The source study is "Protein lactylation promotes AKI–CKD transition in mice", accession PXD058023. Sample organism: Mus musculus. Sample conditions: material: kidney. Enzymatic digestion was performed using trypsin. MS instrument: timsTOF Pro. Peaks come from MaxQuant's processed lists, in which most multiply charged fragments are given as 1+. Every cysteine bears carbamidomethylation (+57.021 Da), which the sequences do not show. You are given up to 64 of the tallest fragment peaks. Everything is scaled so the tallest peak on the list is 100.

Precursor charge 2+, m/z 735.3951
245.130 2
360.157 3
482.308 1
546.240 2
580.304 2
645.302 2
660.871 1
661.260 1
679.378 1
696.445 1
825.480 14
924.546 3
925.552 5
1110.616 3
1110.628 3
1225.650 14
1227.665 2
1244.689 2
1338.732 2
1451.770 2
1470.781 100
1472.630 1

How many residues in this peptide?
11 residues long.

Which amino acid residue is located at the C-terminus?
Lysine, symbol K.

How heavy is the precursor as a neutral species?
1468.776 Da, the result of (m/z minus 1.00728) times 2.

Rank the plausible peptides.
  MIDWVEK(hib)HVVK | 90%

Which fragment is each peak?
245.13 [b2]; 360.16 [b3]; 482.31 [y4]; 546.24 [b4]; 580.30 [int VEK(hib)H]; 645.30 [b5]; 660.87 [y10-H2O++]; 696.45 [y5]; 825.48 [y6]; 924.55 [y7]; 1110.63 [y8]; 1225.65 [y9]; 1338.73 [y10]